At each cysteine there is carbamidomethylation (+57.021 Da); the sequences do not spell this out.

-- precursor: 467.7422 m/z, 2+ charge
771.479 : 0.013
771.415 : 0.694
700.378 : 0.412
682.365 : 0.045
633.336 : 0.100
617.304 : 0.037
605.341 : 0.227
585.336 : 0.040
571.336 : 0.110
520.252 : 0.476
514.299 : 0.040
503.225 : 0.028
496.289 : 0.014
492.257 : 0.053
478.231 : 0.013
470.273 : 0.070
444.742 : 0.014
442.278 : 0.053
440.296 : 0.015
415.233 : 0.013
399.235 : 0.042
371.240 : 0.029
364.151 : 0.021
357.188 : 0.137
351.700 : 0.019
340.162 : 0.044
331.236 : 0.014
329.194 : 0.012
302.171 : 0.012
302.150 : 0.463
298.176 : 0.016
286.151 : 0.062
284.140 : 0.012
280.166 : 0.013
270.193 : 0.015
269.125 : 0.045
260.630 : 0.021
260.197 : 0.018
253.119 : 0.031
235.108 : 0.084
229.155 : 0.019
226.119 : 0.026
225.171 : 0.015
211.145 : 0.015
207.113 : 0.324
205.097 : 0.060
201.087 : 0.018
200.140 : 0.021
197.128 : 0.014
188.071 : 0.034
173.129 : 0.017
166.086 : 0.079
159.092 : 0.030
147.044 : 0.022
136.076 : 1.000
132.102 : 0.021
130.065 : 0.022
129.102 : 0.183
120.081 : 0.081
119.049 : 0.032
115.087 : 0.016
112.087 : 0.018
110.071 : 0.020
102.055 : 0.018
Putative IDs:
* YAERIPW (0.99)
Elemental formula: C45H63N11O11; Monoisotopic mass: 933.4709 Da; Matched intensity: 81%; Bond coverage: 6 of 6; Protein's organism: Caenorhabditis elegans; Observed mass: 933.470 Da
Fragment assignments: {"imm E": 102.055, "imm R-NH3": 112.087, "imm Y": 136.076, "imm W": 159.092, "internal-AE": 201.087, "y1": 205.097, "a2": 207.113, "internal-IP": 211.145, "b2": 235.108, "b4++": 260.630, "internal-RI": 270.193, "y2-H2O": 284.140, "internal-ER": 286.151, "y2": 302.150, "b6-NH3++": 357.188, "b3": 364.151, "internal-ERI": 399.235, "y3": 415.233, "internal-AERI": 470.273, "a4": 492.257, "internal-ERIP": 496.289, "b4-NH3": 503.225, "b4": 520.252, "y4": 571.336, "a5": 605.341, "b5": 633.336, "y5-H2O": 682.365, "y5": 700.378, "y6": 771.415}

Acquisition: In terms of species, the sample is from Caenorhabditis elegans. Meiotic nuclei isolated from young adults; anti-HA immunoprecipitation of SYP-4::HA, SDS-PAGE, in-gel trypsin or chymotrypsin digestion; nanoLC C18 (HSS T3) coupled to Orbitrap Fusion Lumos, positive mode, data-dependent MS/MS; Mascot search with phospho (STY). Sample conditions: strain: syp-4::ha(ie29); gfp::cosa-1(meIs8); genotype: HA-tagged SYP-4, GFP-tagged COSA-1; material: meiotic nuclei from germline; time: young adult (48 hours after L1); medium: peptone-enriched nematode growth medium with E. coli OP50; treatment: bait: anti-HA antibody (SYP-4::HA); extract: anti-HA immunoprecipitation, in-gel digestion. Digest: chymotrypsin.